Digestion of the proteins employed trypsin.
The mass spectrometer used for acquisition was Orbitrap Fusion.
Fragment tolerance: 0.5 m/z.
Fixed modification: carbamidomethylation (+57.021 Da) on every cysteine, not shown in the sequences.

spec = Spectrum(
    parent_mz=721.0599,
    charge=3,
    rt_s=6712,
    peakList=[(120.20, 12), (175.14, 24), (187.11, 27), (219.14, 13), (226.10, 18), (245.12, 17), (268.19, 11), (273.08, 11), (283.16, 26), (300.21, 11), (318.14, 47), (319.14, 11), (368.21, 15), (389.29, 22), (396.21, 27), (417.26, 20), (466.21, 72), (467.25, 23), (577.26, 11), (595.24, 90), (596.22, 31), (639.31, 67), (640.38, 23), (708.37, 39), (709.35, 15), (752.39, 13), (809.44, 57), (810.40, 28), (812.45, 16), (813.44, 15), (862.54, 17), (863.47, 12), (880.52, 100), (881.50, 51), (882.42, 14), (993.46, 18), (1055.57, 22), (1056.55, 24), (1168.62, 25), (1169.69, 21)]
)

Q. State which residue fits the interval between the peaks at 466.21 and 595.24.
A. With a residue mass of 129.04, glutamate (E) matches the gap of 129.03.

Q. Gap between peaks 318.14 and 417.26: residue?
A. It works out to 99.12, which fits valine (V) (residue mass 99.07).

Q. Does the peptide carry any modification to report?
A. The answer is no.

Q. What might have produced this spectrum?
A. IGFVPQGIGADLIATIEGFSR (confident, 99%)

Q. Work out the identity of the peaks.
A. 120.20 is immonium F | 175.14 is y(1) | 245.12 is y(2)-NH3 | 300.21 is b(3)-H2O | 318.14 is b(3) | 389.29 is a(4) | 417.26 is b(4) | 466.21 is y(4) | 467.25 is y(4) M+1 | 577.26 is y(5)-H2O | 595.24 is y(5) | 596.22 is y(5) M+1 | 708.37 is y(6) | 709.35 is y(6) M+1 | 809.44 is y(7) | 810.40 is y(7) M+1 | 812.45 is b(8) | 862.54 is y(8)-H2O | 880.52 is y(8) | 881.50 is y(8) M+1 | 993.46 is y(9) | 1055.57 is b(11) | 1168.62 is b(12) | 1169.69 is b(12) M+1